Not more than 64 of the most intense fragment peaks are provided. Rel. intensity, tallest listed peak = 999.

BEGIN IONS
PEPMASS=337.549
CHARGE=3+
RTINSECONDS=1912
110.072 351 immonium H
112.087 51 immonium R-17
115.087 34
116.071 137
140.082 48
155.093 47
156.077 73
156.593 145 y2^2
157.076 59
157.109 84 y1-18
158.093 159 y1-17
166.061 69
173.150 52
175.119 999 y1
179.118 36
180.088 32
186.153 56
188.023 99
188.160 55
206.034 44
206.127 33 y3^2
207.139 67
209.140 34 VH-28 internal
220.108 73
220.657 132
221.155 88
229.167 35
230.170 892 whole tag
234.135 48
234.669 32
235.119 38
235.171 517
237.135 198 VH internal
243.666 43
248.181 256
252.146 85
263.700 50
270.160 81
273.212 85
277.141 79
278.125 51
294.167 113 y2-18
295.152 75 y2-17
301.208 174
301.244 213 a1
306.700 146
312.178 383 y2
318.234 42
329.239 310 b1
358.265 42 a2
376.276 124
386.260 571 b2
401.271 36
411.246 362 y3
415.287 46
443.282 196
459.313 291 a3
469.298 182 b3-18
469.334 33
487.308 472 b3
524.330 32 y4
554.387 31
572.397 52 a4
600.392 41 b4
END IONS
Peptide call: [TMT6plex]-VGTIVHR [0.99]
Calculated monoisotopic mass: 1009.6236 Da; Bond coverage: 6 of 6; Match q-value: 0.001

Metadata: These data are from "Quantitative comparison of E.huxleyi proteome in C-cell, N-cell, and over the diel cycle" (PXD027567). Sample origin: Emiliania huxleyi. Protease for the digest: trypsin. The fragmentation method was HCD, and the measurements were made on Q Exactive HF.